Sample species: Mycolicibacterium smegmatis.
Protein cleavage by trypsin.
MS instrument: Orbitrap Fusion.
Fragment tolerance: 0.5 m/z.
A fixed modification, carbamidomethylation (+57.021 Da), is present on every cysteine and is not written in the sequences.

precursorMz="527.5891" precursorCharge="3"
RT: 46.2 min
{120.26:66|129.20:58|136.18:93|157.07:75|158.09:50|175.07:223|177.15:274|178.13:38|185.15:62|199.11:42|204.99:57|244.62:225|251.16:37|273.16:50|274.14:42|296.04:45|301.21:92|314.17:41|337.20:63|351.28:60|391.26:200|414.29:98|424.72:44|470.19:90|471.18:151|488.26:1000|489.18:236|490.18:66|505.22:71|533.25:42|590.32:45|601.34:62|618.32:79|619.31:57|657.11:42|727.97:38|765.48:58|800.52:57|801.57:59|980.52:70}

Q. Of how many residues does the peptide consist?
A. 13 amino acid residues.

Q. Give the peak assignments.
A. 488.26 [y4], 177.15 [a2], 489.18 [y4 isotope], 244.62 [y4^2+], 175.07 [y1], 391.26 [y3], 471.18 [y4-NH3], 136.18 [imm. Y], 301.21 [y5^2+], 470.19 [y4-H2O], 618.32 [b5], 157.07 [y1-H2O], 505.22 [b4], 980.52 [b8], 601.34 [y5], 765.48 [b6], 204.99 [b2], 590.32 [a5], 424.72 [b7-H2O^2+]

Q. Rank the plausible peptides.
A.
1. GFYHLM(ox)TNLPSER [99%]

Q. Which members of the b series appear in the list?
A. b2, b4, b5, b6 and b8.

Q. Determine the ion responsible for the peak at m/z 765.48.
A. The signal at m/z 765.48 is annotated b6: the first 6 residues (GFYHLM), charge 1+.

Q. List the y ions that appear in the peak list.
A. y1, y3, y4 and y5.

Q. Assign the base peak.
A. The signal at m/z 488.26 is annotated y4: the last 4 residues (PSER), charge 1+.